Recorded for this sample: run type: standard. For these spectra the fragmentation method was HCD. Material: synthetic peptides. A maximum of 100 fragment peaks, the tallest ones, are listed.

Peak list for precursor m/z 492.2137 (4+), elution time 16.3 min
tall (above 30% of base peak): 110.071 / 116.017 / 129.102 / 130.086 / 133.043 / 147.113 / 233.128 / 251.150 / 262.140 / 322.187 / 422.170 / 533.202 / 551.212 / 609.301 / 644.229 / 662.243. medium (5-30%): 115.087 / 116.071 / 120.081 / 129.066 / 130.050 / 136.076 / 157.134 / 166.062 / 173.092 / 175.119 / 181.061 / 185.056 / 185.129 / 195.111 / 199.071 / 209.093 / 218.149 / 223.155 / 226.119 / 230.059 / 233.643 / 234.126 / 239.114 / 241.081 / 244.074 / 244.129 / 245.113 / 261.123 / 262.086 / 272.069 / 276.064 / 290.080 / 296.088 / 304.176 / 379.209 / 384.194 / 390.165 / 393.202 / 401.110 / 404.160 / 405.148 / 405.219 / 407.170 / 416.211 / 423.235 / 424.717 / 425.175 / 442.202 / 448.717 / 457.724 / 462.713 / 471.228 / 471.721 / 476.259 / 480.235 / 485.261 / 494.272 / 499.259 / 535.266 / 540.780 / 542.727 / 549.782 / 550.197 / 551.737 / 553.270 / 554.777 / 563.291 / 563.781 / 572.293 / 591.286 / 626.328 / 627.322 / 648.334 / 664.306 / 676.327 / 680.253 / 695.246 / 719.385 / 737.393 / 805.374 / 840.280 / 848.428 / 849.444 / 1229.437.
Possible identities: {"ALHTADKPYEC[Carbamidomethyl]EEC[Carbamidomethyl]DK": "99%"}
Mods: carbamidomethylation on C11 and carbamidomethylation on C14; Elemental formula: C81H124N22O31S2; Theoretical neutral mass: 1964.8244 Da; Bond coverage: 13 of 15; Order not fixed by the main ion series: A1-L2, P8-Y9
Explained peaks:
ion	m/z
y1	147.113
y2	262.140
y3	422.170
y4	551.212
y5	680.253
y6	840.280
y9	1229.437
b2	185.129
b3	322.187
b4	423.235
b5	494.272
b6	609.301
b7	737.393
b9^2	499.259
b10^2	563.781
y1-H2O	129.102
y1-NH3	130.086
y2-H2O	244.129
y2-NH3	245.113
y3-H2O	404.160
y3-NH3	405.148
y4-H2O	533.202
y5-H2O	662.243
b3-H2O	304.176
b5-H2O	476.259
b6-H2O	591.286
b7-H2O	719.385
b10-H2O^2	554.777
a2	157.134
internal TA	173.092
internal LH-CO	223.155
internal PY-CO	233.128
internal HT	239.114
internal LH	251.150
internal PY	261.123
internal EC[Carbamidomethyl]-CO	262.086
internal EC[Carbamidomethyl]-H2O	272.069
internal C[Carbamidomethyl]D	276.064
internal EC[Carbamidomethyl]	290.080
internal PYE	390.165
internal TADK	416.211
internal HTAD	425.175
internal PYEC[Carbamidomethyl]	550.197
immonium H	110.071
immonium C(cam)	133.043
immonium Y	136.076